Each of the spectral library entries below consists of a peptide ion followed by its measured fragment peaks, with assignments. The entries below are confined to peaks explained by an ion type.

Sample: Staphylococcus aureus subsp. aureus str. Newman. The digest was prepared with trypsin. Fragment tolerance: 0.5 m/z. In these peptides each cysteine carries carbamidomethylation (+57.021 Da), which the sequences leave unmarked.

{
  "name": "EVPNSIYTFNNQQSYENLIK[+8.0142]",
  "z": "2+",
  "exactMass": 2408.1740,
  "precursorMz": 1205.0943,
  "mass": [495.42, 622.37, 624.44, 640.48, 785.36, 787.58, 874.58, 875.55, 1051.71, 1091.35, 1130.69, 1165.66, 1244.75, 1245.85, 1358.73, 1359.83, 1389.71, 1505.74, 1506.85, 1606.91, 1607.96, 1770.05, 1770.98],
  "y": [2, 2, 2, 2, 2, 2, 5, 2, 5, 100, 5, 2, 6, 2, 16, 8, 2, 10, 6, 11, 6, 16, 10],
  "assignment": ["y4+", "b6-H2O+", "y5+", "b6+", "b7-H2O+", "y6+", "y7+", "y7+ isotope", "b9+", "y18++", "y9+", "b10+", "y10+", "y10+ isotope", "y11+", "y11+ isotope", "b12-H2O+", "y12+", "y12+ isotope", "y13+", "y13+ isotope", "y14+", "y14+ isotope"]
}
Probability: 0.99